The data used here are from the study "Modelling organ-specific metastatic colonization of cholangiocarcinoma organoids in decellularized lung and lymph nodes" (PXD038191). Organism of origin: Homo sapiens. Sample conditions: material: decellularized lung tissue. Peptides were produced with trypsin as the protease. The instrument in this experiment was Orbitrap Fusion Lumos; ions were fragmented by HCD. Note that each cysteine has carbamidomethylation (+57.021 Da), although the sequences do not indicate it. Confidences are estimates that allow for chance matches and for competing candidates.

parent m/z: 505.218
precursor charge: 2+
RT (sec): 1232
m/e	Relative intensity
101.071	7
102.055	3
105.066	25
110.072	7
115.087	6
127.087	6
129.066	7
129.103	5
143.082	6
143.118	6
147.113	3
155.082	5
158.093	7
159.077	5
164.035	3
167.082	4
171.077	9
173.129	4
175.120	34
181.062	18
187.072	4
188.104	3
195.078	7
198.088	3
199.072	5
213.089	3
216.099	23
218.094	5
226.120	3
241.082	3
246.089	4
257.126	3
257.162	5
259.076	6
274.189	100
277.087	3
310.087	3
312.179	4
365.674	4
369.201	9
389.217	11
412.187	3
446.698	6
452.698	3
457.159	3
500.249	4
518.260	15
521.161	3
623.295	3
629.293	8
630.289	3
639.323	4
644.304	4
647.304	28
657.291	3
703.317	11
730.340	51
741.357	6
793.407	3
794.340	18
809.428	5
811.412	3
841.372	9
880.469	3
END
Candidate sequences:
* SQM[+15.9949]EEDVR 0.99
Elemental formula: C38H64N12O18S | Theoretical neutral mass: 1008.4182 Da | Intensity explained: 59% | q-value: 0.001 | Protein match: Laminin subunit beta-3 (LAMB3, Q13751) | Taxon: Homo sapiens
Peak assignments: imm(Q) 101.07; imm(E) 102.06; y1-NH3 158.09; y1 175.12; a2 188.10; b2-H2O 198.09; b2-NH3 199.07; b2 216.10; y2-NH3 257.16; int. M[+15.9949]E-H2O 259.08; y2 274.19; int. M[+15.9949]E 277.09; y3 389.22; y7-H2O^2+ 452.70; y4-H2O 500.25; y4 518.26; int. M[+15.9949]EED 521.16; y5-H2O 629.29; y5 647.30; y6-CH4SO 730.34; y6 794.34